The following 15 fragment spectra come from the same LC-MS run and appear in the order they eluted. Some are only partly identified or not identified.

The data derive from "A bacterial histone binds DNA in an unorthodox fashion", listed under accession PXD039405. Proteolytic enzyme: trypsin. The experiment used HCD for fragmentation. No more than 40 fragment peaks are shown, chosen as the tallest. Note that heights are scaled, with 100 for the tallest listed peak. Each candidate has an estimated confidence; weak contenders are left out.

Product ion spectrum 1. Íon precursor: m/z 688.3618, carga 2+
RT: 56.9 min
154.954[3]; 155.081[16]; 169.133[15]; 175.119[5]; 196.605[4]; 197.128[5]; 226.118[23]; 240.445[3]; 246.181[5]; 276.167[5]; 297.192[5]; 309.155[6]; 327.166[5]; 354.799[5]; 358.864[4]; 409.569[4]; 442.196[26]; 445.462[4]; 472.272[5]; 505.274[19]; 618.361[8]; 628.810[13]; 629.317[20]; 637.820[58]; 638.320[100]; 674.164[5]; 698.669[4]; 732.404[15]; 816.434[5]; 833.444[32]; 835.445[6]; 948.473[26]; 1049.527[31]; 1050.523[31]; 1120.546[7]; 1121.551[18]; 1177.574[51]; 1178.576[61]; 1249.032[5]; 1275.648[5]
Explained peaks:
| m/z | ion |
|---|---|
| 175.119 | y1 |
| 276.167 | y2 |
| 505.274 | y4 |
| 618.361 | y5 |
| 732.404 | y6 |
| 833.444 | y7 |
| 948.473 | y8 |
| 1049.527 | y9 |
| 1120.546 | y10 |
| 1177.574 | y11 |
| 637.820 | y12^2 |
| 197.128 | b2 |
| 816.434 | y7-17 |
| 628.810 | y12-18^2 |
| 629.317 | y12-17^2 |
| 169.133 | a2 |
| 155.081 | int. PG |
| 226.118 | int. PGA |
| 327.166 | int. PGAT |
| 442.196 | int. PGATD |
| 638.320 | y12^2 M+1 |
| 1050.523 | y9 M+1 |
| 1121.551 | y10 M+1 |
| 1178.576 | y11 M+1 |
Match: VPGATDTNITQTR with an M+2 precursor (strong)
Chemical formula: C56H96N18O22
Explained intensity: 89%
Bonds covered: 11 of 12
Measured neutral mass: 1374.709 Da (M+2 peak)

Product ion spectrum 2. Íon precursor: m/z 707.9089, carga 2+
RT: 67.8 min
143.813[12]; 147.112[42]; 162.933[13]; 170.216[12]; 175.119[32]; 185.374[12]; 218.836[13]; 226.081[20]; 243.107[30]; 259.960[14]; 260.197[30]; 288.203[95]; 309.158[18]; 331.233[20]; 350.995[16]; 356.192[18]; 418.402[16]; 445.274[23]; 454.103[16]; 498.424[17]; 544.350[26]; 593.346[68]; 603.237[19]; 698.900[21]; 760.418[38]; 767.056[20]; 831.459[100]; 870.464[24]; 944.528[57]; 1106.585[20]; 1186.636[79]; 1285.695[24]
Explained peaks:
| m/z | ion |
|---|---|
| 147.112 | y1 |
| 260.197 | y2 |
| 331.233 | y3 |
| 445.274 | y4 |
| 544.350 | y5 |
| 760.418 | y7 |
| 831.459 | y8 |
| 944.528 | y9 |
| 1186.636 | y11 |
| 1285.695 | y12 |
| 870.464 | b8 |
| 698.900 | p-17^2 |
| 243.107 | int. NQ |
| 356.192 | int. NQL |
Match: KVNQLASEVNALK with an M+1 precursor (very strong)
Chemical formula: C61H108N18O20
Explained intensity: 55%
Bonds covered: 10 of 12
Measured neutral mass: 1413.803 Da (M+1 peak)

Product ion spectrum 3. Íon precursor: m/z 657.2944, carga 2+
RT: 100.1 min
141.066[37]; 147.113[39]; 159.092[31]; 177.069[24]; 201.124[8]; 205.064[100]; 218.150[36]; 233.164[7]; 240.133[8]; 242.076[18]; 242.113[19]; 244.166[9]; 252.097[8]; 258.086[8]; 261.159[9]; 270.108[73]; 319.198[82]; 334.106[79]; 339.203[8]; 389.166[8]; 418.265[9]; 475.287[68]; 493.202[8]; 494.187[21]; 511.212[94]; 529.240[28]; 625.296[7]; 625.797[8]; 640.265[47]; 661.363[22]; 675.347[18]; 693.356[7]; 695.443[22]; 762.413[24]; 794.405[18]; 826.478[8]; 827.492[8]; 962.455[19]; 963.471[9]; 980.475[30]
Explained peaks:
| m/z | ion |
|---|---|
| 147.113 | y1 |
| 218.150 | y2 |
| 319.198 | y3 |
| 418.265 | y4 |
| 475.287 | y5 |
| 661.363 | y6 |
| 762.413 | y7 |
| 980.475 | y8 |
| 205.064 | b2 |
| 334.106 | b3 |
| 201.124 | y2-17 |
| 141.066 | b2-64 |
| 270.108 | b3-64 |
| 177.069 | a2 |
| 625.296 | p-64^2 |
| 159.092 | imm(W) |
| 625.797 | p-64^2 M+1 |
Match: M(ox)GEW(diox)TWGVTAK (weak); alternatively M(ox)GEWTW(diox)GVTAK (very weak)
The doubt is over which residue is modified.
Measured neutral mass: 1312.574 Da

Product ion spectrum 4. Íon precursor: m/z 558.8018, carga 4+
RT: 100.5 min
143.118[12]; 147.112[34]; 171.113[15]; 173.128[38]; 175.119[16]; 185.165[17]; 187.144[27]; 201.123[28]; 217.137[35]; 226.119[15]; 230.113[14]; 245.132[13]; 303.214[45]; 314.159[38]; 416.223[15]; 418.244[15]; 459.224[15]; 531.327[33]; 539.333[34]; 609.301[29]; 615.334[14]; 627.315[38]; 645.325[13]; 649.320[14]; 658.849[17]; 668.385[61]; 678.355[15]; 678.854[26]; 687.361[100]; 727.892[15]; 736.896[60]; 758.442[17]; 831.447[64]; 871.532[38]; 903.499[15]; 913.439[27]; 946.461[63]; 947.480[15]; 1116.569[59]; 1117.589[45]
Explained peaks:
| m/z | ion |
|---|---|
| 147.112 | y1 |
| 303.214 | y2 |
| 418.244 | y3 |
| 531.327 | y4 |
| 668.385 | y5 |
| 831.447 | y6 |
| 416.223 | y6^2 |
| 946.461 | y7 |
| 1116.569 | y9 |
| 615.334 | y10^2 |
| 658.849 | y11^2 |
| 687.361 | y12^2 |
| 736.896 | y13^2 |
| 201.123 | b2 |
| 645.325 | b6 |
| 678.355 | y12-18^2 |
| 678.854 | y12-17^2 |
| 727.892 | y13-18^2 |
| 627.315 | b6-18 |
| 173.128 | a2 |
| 143.118 | int. LG-28 |
| 171.113 | int. LG |
| 230.113 | int. QT |
Match: ISTNQTIVGSLGLDYHLDRK with an M+2 precursor (very strong)
Chemical formula: C97H160N28O32
Explained intensity: 66%
Bonds covered: 14 of 19
Measured neutral mass: 2231.178 Da (M+2 peak)

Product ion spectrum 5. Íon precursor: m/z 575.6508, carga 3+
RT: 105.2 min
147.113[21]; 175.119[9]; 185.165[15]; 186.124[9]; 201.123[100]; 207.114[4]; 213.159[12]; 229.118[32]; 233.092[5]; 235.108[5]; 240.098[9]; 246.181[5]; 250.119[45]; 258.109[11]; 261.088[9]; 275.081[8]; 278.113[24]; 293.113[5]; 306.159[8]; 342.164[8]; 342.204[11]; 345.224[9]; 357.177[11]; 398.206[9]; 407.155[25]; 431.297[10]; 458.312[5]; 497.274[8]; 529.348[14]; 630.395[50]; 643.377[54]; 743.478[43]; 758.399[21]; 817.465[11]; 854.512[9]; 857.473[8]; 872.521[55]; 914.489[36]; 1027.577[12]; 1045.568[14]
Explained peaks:
| m/z | ion |
|---|---|
| 147.113 | y1 |
| 246.181 | y2 |
| 431.297 | y3 |
| 643.377 | y5 |
| 758.399 | y6 |
| 857.473 | y7 |
| 914.489 | y8 |
| 1027.577 | y9 |
| 229.118 | b2 |
| 342.204 | b3 |
| 201.123 | a2 |
| 185.165 | int. IV-28 |
| 213.159 | int. IV |
| 240.098 | int. EQ-18 |
| 258.109 | int. EQ |
| 357.177 | int. VEQ |
| 398.206 | int. PDK(cam) |
| 497.274 | int. PDK(cam)V |
Match: DIIVEQLGVDPDK(cam)VK (moderate)
Measured neutral mass: 1723.931 Da

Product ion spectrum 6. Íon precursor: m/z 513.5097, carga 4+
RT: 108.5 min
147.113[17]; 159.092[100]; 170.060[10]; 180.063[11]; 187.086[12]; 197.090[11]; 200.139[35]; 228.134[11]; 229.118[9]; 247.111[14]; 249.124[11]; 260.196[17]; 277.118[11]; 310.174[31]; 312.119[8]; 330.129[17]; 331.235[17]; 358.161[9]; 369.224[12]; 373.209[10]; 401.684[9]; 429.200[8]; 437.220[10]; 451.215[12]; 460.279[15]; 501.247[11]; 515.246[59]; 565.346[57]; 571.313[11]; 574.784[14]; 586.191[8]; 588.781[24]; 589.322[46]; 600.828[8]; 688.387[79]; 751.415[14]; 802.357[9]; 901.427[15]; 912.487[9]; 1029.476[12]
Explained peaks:
| m/z | ion |
|---|---|
| 147.113 | y1 |
| 260.196 | y2 |
| 331.235 | y3 |
| 460.279 | y4 |
| 589.322 | y5 |
| 688.387 | y6 |
| 228.134 | b2 |
| 802.357 | b7 |
| 401.684 | b7^2 |
| 901.427 | b8 |
| 451.215 | b8^2 |
| 1029.476 | b9 |
| 515.246 | b9^2 |
| 588.781 | b10^2 |
| 571.313 | y5-18 |
| 200.139 | a2 |
| 229.118 | int. VE |
| 312.119 | int. EEA-18 |
| 330.129 | int. EEA |
| 358.161 | int. VEE |
| 429.200 | int. VEEA |
| 159.092 | imm(W) |
Match: NIQDHHGVQFWVEEALK with an M+1 precursor (very strong)
Chemical formula: C93H136N26O27
Explained intensity: 67%
Bonds covered: 11 of 16
Measured neutral mass: 2050.010 Da (M+1 peak)

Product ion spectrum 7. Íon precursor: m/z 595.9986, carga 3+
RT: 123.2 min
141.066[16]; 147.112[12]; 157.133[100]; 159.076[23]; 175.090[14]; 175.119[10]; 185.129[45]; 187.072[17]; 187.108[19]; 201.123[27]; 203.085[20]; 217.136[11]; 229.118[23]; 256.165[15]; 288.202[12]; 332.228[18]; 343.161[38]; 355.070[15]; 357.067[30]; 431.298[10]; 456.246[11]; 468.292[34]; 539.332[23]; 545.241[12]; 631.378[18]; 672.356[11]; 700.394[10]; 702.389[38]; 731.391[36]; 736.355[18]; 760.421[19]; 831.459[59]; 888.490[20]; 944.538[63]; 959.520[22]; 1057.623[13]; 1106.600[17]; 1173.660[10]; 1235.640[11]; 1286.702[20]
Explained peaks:
| m/z | ion |
|---|---|
| 147.112 | y1 |
| 731.391 | y7 |
| 959.520 | y9 |
| 201.123 | b2 |
Match: VTAGAALVAADIPALDTSK with an M+2 precursor (weak)
Measured neutral mass: 1784.974 Da (M+2 peak)

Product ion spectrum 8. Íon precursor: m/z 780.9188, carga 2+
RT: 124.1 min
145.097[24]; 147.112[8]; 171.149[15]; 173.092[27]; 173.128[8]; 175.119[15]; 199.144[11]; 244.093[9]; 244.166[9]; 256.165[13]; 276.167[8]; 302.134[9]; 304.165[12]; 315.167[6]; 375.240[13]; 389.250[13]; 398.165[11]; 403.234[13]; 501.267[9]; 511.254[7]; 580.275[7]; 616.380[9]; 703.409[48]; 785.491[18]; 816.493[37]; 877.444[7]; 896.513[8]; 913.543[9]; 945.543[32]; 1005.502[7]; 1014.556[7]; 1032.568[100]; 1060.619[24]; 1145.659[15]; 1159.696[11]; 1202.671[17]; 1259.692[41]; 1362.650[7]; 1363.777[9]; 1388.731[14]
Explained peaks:
| m/z | ion |
|---|---|
| 175.119 | y1 |
| 276.167 | y2 |
| 389.250 | y3 |
| 616.380 | y5 |
| 703.409 | y6 |
| 816.493 | y7 |
| 945.543 | y8 |
| 1032.568 | y9 |
| 1145.659 | y10 |
| 1202.671 | y11 |
| 1259.692 | y12 |
| 1388.731 | y13 |
| 173.092 | b2 |
| 302.134 | b3 |
| 1014.556 | y9-18 |
| 398.165 | b5-18 |
| 511.254 | b6-18 |
| 145.097 | a2 |
| 244.093 | int. EGG |
| 315.167 | int. ISN |
Match: TAEGGLSEISNILTR (very strong)
Chemical formula: C65H113N19O25
Explained intensity: 67%
Bonds covered: 12 of 14
Measured neutral mass: 1559.823 Da

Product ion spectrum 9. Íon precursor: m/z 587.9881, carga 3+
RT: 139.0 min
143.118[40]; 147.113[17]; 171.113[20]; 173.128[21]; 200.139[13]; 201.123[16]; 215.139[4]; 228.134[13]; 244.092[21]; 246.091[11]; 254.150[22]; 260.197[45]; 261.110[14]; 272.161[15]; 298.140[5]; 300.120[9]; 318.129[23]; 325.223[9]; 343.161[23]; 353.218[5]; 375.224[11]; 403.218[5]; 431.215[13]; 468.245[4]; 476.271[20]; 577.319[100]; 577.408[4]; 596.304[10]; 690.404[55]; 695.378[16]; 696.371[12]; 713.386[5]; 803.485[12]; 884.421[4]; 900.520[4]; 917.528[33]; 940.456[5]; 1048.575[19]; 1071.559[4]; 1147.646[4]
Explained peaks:
| m/z | ion |
|---|---|
| 147.113 | y1 |
| 260.197 | y2 |
| 375.224 | y3 |
| 476.271 | y4 |
| 577.319 | y5 |
| 690.404 | y6 |
| 803.485 | y7 |
| 917.528 | y8 |
| 1048.575 | y9 |
| 1147.646 | y10 |
| 171.113 | b2 |
| 272.161 | b3 |
| 713.386 | b7 |
| 1071.559 | b10 |
| 254.150 | b3-18 |
| 353.218 | b4-18 |
| 468.245 | b5-18 |
| 596.304 | b6-18 |
| 695.378 | b7-18 |
| 940.456 | b9-18 |
| 143.118 | a2 |
| 173.128 | int. TV-28 |
| 200.139 | int. QV-28 |
| 201.123 | int. TV |
| 215.139 | int. LT |
| 228.134 | int. QV |
| 244.092 | int. DQ |
| 246.091 | int. MN |
| 300.120 | int. TTD-18 |
| 318.129 | int. TTD |
| 343.161 | int. VDQ |
| 431.215 | int. ITTD |
Match: GLTVDQVMNLITTDIK with an M+1 precursor (very strong)
Chemical formula: C76H133N19O26S
Explained intensity: 92%
Bonds covered: 12 of 15
Measured neutral mass: 1760.942 Da (M+1 peak)

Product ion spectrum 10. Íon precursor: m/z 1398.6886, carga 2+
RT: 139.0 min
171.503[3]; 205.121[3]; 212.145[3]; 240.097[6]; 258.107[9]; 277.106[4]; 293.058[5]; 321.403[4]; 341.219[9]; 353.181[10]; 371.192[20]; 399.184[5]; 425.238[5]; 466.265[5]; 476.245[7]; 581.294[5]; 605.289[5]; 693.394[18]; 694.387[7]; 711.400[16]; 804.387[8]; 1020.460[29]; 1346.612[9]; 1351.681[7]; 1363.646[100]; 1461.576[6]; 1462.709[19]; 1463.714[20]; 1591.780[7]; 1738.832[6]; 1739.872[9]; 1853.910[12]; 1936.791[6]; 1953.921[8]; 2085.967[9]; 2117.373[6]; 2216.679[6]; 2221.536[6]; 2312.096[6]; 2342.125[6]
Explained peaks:
| m/z | ion |
|---|---|
| 476.245 | y4 |
| 605.289 | y5 |
| 804.387 | y7 |
| 1020.460 | y9 |
| 1363.646 | y12 |
| 1462.709 | y13 |
| 1591.780 | y14 |
| 1738.832 | y15 |
| 1953.921 | y17 |
| 2312.096 | y20 |
| 258.107 | b2 |
| 371.192 | b3 |
| 711.400 | b6 |
| 1346.612 | y12-17 |
| 240.097 | b2-18 |
| 353.181 | b3-18 |
| 466.265 | b4-18 |
| 581.294 | b5-17 |
| 693.394 | b6-18 |
| 694.387 | b6-17 |
| 341.219 | int. ILN |
| 1463.714 | y13 M+1 |
Match: EQILNLMTNFEVPFVSEAQENQSK with an M+1 precursor (very strong)
Chemical formula: C122H191N31O42S
Explained intensity: 76%
Bonds covered: 13 of 23
Measured neutral mass: 2795.363 Da (M+1 peak)

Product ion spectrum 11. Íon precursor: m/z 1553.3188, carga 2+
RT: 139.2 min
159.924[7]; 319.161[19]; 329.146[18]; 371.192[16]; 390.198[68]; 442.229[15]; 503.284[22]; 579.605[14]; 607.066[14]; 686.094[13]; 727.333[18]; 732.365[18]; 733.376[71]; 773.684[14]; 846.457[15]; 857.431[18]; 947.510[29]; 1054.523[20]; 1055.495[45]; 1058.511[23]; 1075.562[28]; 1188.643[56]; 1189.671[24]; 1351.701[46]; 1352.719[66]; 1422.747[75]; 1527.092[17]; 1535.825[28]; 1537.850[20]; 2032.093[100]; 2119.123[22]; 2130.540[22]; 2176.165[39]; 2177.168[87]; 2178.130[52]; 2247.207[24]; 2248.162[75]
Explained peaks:
| m/z | ion |
|---|---|
| 319.161 | y3 |
| 390.198 | y4 |
| 503.284 | y5 |
| 733.376 | y7 |
| 846.457 | y8 |
| 947.510 | y9 |
| 1075.562 | y10 |
| 1188.643 | y11 |
| 1351.701 | y12 |
| 1422.747 | y13 |
| 1535.825 | y14 |
| 2032.093 | y19 |
| 2119.123 | y20 |
| 2176.165 | y21 |
| 2247.207 | y22 |
| 371.192 | b3 |
| 442.229 | b4 |
| 857.431 | b8 |
| 727.333 | b7-17 |
| 1054.523 | b11-18 |
| 1055.495 | b11-17 |
| 329.146 | int. QEA |
| 2177.168 | y21 M+1 |
Match: LQEASNTLAGSPSALQLAYLQTLTEIAGDK with an M+2 precursor (very strong)
Chemical formula: C135H223N35O48
Explained intensity: 70%
Bonds covered: 17 of 29
Measured neutral mass: 3104.623 Da (M+2 peak)

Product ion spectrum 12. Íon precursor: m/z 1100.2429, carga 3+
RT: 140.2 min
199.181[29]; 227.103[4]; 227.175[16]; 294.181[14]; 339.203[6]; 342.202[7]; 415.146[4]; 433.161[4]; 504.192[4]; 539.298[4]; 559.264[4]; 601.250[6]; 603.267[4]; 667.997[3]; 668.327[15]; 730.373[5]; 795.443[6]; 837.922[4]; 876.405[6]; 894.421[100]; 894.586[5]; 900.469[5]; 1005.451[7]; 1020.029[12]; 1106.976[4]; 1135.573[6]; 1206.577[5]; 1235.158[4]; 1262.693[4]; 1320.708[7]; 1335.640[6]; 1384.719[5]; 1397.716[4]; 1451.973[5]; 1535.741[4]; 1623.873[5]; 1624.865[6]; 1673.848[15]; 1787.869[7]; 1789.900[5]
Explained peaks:
| m/z | ion |
|---|---|
| 294.181 | y2 |
| 668.327 | y6 |
| 894.421 | y8 |
| 1135.573 | y10 |
| 1206.577 | y11 |
| 1335.640 | y12 |
| 1673.848 | y15 |
| 1787.869 | y16 |
| 227.175 | b2 |
| 342.202 | b3 |
| 730.373 | b7 |
| 900.469 | b9 |
| 1623.873 | b15 |
| 876.405 | y8-18 |
| 1005.451 | y9-17 |
| 199.181 | a2 |
| 227.103 | int. PE |
| 339.203 | int. PLQ |
| 601.250 | int. PEGTTD |
| 1624.865 | b15 M+1 |
Match: LIDSTEAVALFVHLNPLQEALQPEGTTDFK with an M+2 precursor (strong)
Chemical formula: C149H234N36O48
Explained intensity: 74%
Bonds covered: 12 of 29
Measured neutral mass: 3297.707 Da (M+2 peak)

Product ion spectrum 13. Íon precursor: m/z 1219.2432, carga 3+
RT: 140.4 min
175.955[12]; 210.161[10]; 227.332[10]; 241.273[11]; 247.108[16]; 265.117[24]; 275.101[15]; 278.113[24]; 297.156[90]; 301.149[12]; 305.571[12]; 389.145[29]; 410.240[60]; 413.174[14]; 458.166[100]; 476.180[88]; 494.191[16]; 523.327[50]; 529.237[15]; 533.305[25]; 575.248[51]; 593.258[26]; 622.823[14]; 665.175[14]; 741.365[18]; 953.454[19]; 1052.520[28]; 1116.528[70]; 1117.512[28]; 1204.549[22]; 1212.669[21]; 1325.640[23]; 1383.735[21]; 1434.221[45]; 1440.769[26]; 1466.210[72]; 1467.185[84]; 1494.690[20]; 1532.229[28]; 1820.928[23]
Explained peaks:
| m/z | ion |
|---|---|
| 533.305 | y5 |
| 953.454 | y8 |
| 1116.528 | y9 |
| 1204.549 | y21^2 |
| 1466.210 | y26^2 |
| 494.191 | b4 |
| 593.258 | b5 |
| 1052.520 | y9-64 |
| 1434.221 | y26-64^2 |
| 275.101 | b2-18 |
| 389.145 | b3-18 |
| 476.180 | b4-18 |
| 575.248 | b5-18 |
| 265.117 | a2 |
| 301.149 | int. NSV |
Match: EYNSVMPAQ(deam)ILSDEDAANVLTYIYSM(ox)WGNSKK with an M+1 precursor (very weak); alternatively EYNSVMPAQILSDEDAANVLTYIYSM(ox)WGNSKK with an M+2 precursor (very weak); alternatively EYNSVMPAQILSDEDAAN(deam)VLTYIYSM(ox)WGNSKK with an M+1 precursor (very weak)
The 1 Da shift has two readings: isotope or deamidation.
Measured neutral mass: 3654.708 Da (M+1 peak)

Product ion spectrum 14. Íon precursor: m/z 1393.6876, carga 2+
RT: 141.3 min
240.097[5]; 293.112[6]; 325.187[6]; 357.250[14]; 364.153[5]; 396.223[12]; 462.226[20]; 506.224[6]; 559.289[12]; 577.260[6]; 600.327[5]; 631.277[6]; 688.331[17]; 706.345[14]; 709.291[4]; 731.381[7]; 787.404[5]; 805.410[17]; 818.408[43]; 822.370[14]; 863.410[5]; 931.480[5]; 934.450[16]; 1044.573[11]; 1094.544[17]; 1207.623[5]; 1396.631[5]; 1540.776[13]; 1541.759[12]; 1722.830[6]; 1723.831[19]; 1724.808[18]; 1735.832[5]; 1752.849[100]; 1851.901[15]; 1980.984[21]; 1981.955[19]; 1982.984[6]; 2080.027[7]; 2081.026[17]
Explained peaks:
| m/z | ion |
|---|---|
| 357.250 | y3 |
| 600.327 | y5 |
| 731.381 | y6 |
| 818.408 | y7 |
| 931.480 | y8 |
| 1044.573 | y9 |
| 1207.623 | y10 |
| 1540.776 | y13 |
| 1752.849 | y15 |
| 1851.901 | y16 |
| 1980.984 | y17 |
| 2080.027 | y18 |
| 506.224 | b5 |
| 706.345 | b7 |
| 805.410 | b8 |
| 934.450 | b9 |
| 1735.832 | y15-17 |
| 688.331 | b7-18 |
| 787.404 | b8-18 |
| 293.112 | int. YE |
| 364.153 | int. AYE |
| 2081.026 | y18 M+1 |
Match: AAAYESLVEVPDFGEYLISMNEPLK with an M+1 precursor (very strong)
Chemical formula: C127H193N27O41S
Explained intensity: 65%
Bonds covered: 13 of 24
Measured neutral mass: 2785.361 Da (M+1 peak)

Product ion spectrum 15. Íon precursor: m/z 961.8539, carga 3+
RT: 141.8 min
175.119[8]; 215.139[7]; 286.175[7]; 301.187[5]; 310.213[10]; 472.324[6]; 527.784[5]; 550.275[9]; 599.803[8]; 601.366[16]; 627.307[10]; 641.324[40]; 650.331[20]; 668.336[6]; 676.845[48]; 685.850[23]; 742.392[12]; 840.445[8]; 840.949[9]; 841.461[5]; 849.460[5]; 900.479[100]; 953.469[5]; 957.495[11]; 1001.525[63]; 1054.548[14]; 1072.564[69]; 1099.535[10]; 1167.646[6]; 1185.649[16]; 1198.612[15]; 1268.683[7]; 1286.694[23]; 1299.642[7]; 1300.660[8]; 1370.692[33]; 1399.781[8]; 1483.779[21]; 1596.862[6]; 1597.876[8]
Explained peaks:
| m/z | ion |
|---|---|
| 175.119 | y1 |
| 472.324 | y4 |
| 601.366 | y5 |
| 301.187 | y5^2 |
| 900.479 | y8 |
| 1001.525 | y9 |
| 1072.564 | y10 |
| 1185.649 | y11 |
| 1286.694 | y12 |
| 1399.781 | y13 |
| 841.461 | b8 |
| 1099.535 | b10 |
| 550.275 | b10^2 |
| 1198.612 | b11 |
| 599.803 | b11^2 |
| 1299.642 | b12 |
| 650.331 | b12^2 |
| 1370.692 | b13 |
| 685.850 | b13^2 |
| 1483.779 | b14 |
| 742.392 | b14^2 |
| 1596.862 | b15 |
| 849.460 | b16^2 |
| 1054.548 | y10-18 |
| 527.784 | y10-18^2 |
| 1167.646 | y11-18 |
| 1268.683 | y12-18 |
| 953.469 | b9-17 |
| 641.324 | b12-18^2 |
| 676.845 | b13-18^2 |
| 840.445 | b16-18^2 |
| 840.949 | b16-17^2 |
| 215.139 | int. LT |
| 286.175 | int. TAI |
| 1597.876 | b15 M+1 |
Match: ASAVENLREEVTAILTLATPSDEVVVR with an M+1 precursor (very strong)
Chemical formula: C124H212N34O44
Explained intensity: 94%
Bonds covered: 14 of 26
Measured neutral mass: 2882.540 Da (M+1 peak)